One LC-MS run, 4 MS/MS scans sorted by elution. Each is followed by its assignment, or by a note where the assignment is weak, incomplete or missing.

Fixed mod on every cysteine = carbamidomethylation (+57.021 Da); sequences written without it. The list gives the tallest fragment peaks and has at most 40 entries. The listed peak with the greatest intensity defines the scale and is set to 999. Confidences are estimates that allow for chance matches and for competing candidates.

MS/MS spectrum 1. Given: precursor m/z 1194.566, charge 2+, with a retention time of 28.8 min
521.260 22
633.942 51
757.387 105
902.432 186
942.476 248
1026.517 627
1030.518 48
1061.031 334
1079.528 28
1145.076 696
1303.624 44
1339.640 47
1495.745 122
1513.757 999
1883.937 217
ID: APS[Phospho]PAPSSVPLGSEKPSNVSQDR with an M+1 precursor
Estimated confidence: good, 90%
PTMs: phosphorylation on S3
Calculated mass: 2386.1166 Da
Bonds covered: 6 of 22
From protein: Ankyrin repeat domain-containing protein 17 (ANKRD17, O75179)
Precursor neutral mass: 2387.117 Da (M+1 peak)
Order not fixed by the main ion series: A1-S3, P4-A5, P6-V9, P10-L11, G12-E14, P16-R23
Assignments:
y8	902.432
y9 +K	1030.518
y12 +GSE	1303.624
y14 +PL	1513.757
y14 2+	757.387
y18	1883.937
y18 2+	942.476
y20 2+ +PA	1026.517
y14-H2O	1495.745
y21-H3PO4 2+	1061.031
prec-H3PO4 2+	1145.076

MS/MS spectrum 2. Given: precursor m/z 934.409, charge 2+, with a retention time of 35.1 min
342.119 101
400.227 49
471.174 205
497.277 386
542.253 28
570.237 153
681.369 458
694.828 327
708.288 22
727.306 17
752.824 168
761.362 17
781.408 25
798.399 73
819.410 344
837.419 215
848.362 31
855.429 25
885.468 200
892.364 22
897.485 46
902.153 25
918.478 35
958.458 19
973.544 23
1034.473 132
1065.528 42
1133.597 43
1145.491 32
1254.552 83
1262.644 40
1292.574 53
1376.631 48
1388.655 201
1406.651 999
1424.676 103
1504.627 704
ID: SYIPDEEVSS[Phospho]PSPPQR
Estimated confidence: good, 95%
PTMs: phosphorylation on S10
Calculated mass: 1866.8037 Da
Bonds covered: 7 of 15
From protein: Insulin-like growth factor 2 mRNA-binding protein 2 (IGF2BP2, Q9Y6M1)
Precursor neutral mass: 1866.803 Da
Order not fixed by the main ion series: S1-I3, P4-D5, V8-S9, P11-S12, P14-R16
Assignments:
y3 +PQR	400.227
y4 +P	497.277
y6 +PS	681.369
y7 +S[Phospho]	848.362
y9 +VS	1034.473
y11 +EE	1292.574
y13 +PD	1504.627
y13 2+	752.824
y8-H3PO4	837.419
y10-H3PO4	1065.528
y10-H2O	1145.491
y13-H3PO4	1406.651
PDEE internal	471.174
PDEEV internal	570.237

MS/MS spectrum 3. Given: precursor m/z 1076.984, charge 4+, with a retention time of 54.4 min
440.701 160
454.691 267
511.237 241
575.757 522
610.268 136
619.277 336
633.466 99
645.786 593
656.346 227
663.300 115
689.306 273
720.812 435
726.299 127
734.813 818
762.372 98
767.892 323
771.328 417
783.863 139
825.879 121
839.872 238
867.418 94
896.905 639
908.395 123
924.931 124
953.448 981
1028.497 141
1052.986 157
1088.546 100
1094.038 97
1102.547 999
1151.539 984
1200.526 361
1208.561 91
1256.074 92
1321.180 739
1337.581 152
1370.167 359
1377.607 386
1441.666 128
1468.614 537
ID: DREGPTDHLESACPLNLPLQN[Deamidated]NHTAADMY[Phospho]LS[Phospho]PVRSPK
Estimated confidence: fair, 70%
Other contenders: DREGPTDHLESACPLNLPLQNN[Deamidated]HTAADMY[Phospho]LS[Phospho]PVRSPK - speculative, 10%; DREGPTDHLESACPLNLPLQ[Deamidated]NNHTAADMY[Phospho]LS[Phospho]PVRSPK - speculative, 10%
From protein: Retinoblastoma-associated protein (RB1, P06400)
Precursor neutral mass: 4303.907 Da
Assignments, assuming the first:
y10	1337.581
y20 2+	1200.526
b7	771.328
b8 +H	908.395
b8 2+	454.691
b9 2+ +L	511.237
b10 2+ +E	575.757
b11 2+ +S	619.277
b13 +AC	1468.614
b13 2+	734.813
b15 2+ +PL	839.872
b16 2+ +N	896.905
b17 2+ +L	953.448
y16-H3PO4 2+	924.931
y20-H3PO4 2+	1151.539
y24-H3PO4 2+	1370.167
b11-H2O 2+	610.268
b12-H2O 2+	645.786
b13-NH3 2+	726.299

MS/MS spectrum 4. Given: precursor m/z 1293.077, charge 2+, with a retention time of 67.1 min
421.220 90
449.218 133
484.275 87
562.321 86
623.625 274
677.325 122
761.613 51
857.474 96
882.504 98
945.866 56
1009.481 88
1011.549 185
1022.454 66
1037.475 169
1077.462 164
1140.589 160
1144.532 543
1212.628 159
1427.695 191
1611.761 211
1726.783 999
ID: AQPFGFIDS[Phospho]DTDAEEERIPATPV
Estimated confidence: good, 85%
PTMs: phosphorylation on S9
Calculated mass: 2584.1370 Da
Bonds covered: 5 of 22
From protein: Mediator of DNA damage checkpoint protein 1 (MDC1, Q14676)
Precursor neutral mass: 2584.139 Da
Order not fixed by the main ion series: A1-D10, T11-A13, E16-I18, P19-V23
Assignments:
y5	484.275
y8 +ERI	882.504
y9 +E	1011.549
y10 +E	1140.589
y13 +TDA	1427.695
y15-H3PO4	1611.761
y16-H3PO4	1726.783
y21-H3PO4 2+	1144.532
PFGF internal	449.218
PFGFID internal	677.325

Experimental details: Sample source (organism): Homo sapiens. Cells lysed in urea buffer, digested with trypsin beads, desalted on C18 plus carbon tips, phosphopeptides enriched with TiO2; label-free LC-MS/MS on a Q Exactive. Recorded for this sample: strain: MV4-11; material: acute myeloid leukaemia cell line cells; health: acute myeloid leukaemia; extract: phosphopeptide enrichment (TiO2). Digestion enzyme: trypsin. The mass spectrometer was Q Exactive.